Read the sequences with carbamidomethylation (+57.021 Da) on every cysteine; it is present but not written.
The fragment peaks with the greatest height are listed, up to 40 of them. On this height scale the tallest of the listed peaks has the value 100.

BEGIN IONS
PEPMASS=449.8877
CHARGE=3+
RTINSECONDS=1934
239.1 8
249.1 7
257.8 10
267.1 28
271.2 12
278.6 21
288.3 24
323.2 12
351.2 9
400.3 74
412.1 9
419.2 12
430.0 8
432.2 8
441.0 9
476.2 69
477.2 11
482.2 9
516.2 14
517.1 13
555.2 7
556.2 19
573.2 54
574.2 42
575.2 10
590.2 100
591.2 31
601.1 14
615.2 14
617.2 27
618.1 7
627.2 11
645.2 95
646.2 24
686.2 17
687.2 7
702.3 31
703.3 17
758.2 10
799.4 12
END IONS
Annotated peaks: 239.1 = a2+ | 249.1 = b2-H2O+ | 267.1 = b2+ | 271.2 = y2-NH3+ | 288.3 = y2+ | 323.2 = b6++ | 412.1 = b3-H2O+ | 419.2 = y3+ | 430.0 = b3+ | 476.2 = y4+ | 477.2 = y4+ isotope | 556.2 = b5-H2O+ | 573.2 = y5-NH3+ | 590.2 = y5+ | 591.2 = y5+ isotope | 627.2 = b6-H2O+ | 645.2 = b6+ | 646.2 = b6+ isotope | 758.2 = b7+
Proposed sequence: HEYSGALNGMLR
Confidence: near certain
Modifications: none
Elemental formula: C57H90N18O18S
Error: +0.9 ppm
Share of listed intensity explained: 59%
Source protein: Threonine--tRNA ligase 2 (thrZ, P18256)
Species: Bacillus subtilis
Precursor neutral mass: 1346.641 Da
Residues the ladder does not order: H1-E2, S4-A6, L11-R12

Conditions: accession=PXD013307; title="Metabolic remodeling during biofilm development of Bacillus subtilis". Sample origin: Bacillus subtilis subsp. subtilis NCIB 3610 = ATCC 6051 = DSM 10. The sample: strain: NCIB 3610; material: pellicle biofilm cells; time: 28 h. Proteins were subjected to digestion with trypsin. The data were collected using HCD fragmentation. Fragment masses are of low resolution, good to about 0.5 m/z.